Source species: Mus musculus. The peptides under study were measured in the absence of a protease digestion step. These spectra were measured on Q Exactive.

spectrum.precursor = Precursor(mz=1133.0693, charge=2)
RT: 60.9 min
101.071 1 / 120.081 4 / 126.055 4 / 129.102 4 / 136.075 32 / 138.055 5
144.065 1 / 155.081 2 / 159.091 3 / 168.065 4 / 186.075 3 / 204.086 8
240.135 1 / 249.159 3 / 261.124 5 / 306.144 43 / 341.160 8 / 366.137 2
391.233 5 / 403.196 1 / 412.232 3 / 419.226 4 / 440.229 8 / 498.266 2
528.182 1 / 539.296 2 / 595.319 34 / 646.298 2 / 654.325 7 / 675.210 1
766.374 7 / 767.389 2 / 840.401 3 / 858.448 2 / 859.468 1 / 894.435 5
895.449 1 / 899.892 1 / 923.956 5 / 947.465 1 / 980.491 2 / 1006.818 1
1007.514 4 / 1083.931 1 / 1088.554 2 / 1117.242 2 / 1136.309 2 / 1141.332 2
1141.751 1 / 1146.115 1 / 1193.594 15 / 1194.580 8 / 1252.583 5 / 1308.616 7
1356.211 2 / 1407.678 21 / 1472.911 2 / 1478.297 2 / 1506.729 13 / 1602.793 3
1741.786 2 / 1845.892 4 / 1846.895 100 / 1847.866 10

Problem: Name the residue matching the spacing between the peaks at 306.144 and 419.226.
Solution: Gap: 113.082 | Match: leucine or isoleucine (L/I) | Residue mass: 113.084

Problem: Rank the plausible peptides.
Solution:
1. AAYIPGWVVDGEIQGNPPRPE 99%

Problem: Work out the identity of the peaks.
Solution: y4 (498.266), y5 (595.319), y7 (766.374), y8 (894.435), y9 (1007.514), y11 (1193.594), y12 (1308.616), y13 (1407.678), y14 (1506.729), y17 (1846.895), y17^2 (923.956), y18^2 (980.491), b3 (306.144), b4 (419.226), b8 (858.448), y12-17^2 (646.298), y20-18^2 (1088.554), b18-17 (1847.866), a4 (391.233), internal-PG (155.081), internal-PGW (341.160), internal-PGWV (440.229), internal-PGWVV (539.296), internal-PGWVVD (654.325), Q immonium (101.071), Y immonium (136.075), W immonium (159.091)

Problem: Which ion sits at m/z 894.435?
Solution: The ion at m/z 894.435 is y8, corresponding to the last 8 residues (QGNPPRPE), charge 1+.

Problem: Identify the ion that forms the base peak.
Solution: The annotation at m/z 1846.895 is y17, which stands for the last 17 residues (PGWVVDGEIQGNPPRPE), charge 1+.

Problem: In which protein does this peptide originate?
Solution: Calcium-activated chloride channel regulator 4A (Clca4a, Q6Q473), residues 699 to 719; the same sequence is also encoded elsewhere (other genes: 1).

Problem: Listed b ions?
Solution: b3, b4 and b8.